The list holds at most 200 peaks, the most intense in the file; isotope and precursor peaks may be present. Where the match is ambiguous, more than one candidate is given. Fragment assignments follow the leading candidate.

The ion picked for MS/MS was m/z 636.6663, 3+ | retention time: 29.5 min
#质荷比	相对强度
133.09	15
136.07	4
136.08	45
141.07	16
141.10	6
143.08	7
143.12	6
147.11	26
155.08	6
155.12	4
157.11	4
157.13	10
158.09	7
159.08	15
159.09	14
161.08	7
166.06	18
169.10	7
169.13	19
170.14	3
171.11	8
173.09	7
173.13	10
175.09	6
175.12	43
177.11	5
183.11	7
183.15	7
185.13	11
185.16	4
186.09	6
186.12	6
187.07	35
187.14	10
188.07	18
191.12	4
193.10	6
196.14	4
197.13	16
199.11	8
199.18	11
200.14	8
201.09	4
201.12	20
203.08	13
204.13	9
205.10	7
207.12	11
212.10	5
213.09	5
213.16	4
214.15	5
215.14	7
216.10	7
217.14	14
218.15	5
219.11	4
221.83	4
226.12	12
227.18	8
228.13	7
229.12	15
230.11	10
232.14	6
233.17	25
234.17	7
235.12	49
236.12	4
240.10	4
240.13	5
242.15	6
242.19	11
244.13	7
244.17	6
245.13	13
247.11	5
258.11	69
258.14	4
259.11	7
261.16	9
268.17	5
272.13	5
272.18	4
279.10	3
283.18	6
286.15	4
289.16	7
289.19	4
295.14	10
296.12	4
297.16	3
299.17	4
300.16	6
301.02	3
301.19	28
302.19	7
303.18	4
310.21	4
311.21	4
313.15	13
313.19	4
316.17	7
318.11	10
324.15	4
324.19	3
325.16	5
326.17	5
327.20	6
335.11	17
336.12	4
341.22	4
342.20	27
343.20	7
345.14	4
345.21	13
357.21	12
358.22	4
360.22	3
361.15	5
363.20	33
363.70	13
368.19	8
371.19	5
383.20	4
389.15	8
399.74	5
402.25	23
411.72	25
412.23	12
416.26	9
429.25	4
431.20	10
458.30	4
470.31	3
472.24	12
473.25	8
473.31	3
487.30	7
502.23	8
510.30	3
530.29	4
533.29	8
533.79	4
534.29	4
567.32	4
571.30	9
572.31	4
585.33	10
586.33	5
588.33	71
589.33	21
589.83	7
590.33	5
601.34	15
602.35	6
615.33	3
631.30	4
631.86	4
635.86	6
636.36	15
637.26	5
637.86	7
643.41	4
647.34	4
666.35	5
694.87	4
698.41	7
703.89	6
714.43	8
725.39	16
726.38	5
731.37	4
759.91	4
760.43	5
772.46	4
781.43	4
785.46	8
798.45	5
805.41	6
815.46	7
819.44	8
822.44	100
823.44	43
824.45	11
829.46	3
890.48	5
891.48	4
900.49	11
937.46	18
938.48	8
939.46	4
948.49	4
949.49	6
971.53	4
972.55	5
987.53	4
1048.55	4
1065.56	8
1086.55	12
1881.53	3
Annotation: 175.12 y1 +R, 289.16 y2 +N, 402.25 y3 +L, 588.33 y4 +W, 725.39 y5 +H, 363.20 y5^2, 822.44 y6 +P, 411.72 y6^2, 937.46 y7 +D, 1065.56 y8 +K, 533.29 y8^2, 647.34 y10^2 +DL, 703.89 y11^2 +L, 760.43 y12^2 +L, 187.07 b2 +AD, 258.11 b3 +A, 389.15 b4 +M, 502.23 b5 +L, 971.53 b9, 1086.55 b10 +D, 157.11 y1-H2O, 158.09 y1-NH3, 571.30 y4-NH3, 805.41 y6-NH3, 240.10 b3-H2O, 159.08 a2, 230.11 a3, 361.15 a4, 316.17 internal AML, 318.11 internal DAM, 342.20 internal LLD, 357.21 internal DLK, 358.22 internal MLL, 429.25 internal AMLL, 431.20 internal DAML, 472.24 internal DLKD, 473.25 internal MLLD, 534.29 internal PHWL, 159.09 Imm-W, 259.11 b3+i, 343.20 internal LLD+i, 363.70 y5^2+i, 412.23 y6^2+i, 533.79 y8^2+i, 572.31 y4-NH3+i, 589.33 y4+i, 590.33 y4+2i, 823.44 y6+i, 824.45 y6+2i
Sequences that fit:
1. ADAMLLDLKDPHWLNR, confident
Modified residues: none | Elemental formula: C85H134N24O24S | Share of listed intensity explained: 41% | Cleavages seen: 13 of 15 | From protein: HEAT repeat domain-containing protein (NITMOv2_4495, A0A0K2GJ17) | Organism: Nitrospira moscoviensis | Residues whose order the peaks leave open: A1-D2, D7-L8

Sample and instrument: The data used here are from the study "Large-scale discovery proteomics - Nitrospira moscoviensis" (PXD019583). Sampled organism(s): Nitrospira moscoviensis. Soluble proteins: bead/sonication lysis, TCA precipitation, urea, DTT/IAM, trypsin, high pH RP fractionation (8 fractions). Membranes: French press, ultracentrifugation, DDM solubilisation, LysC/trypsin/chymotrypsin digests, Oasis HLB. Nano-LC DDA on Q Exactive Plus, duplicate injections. Digestion of the proteins employed trypsin.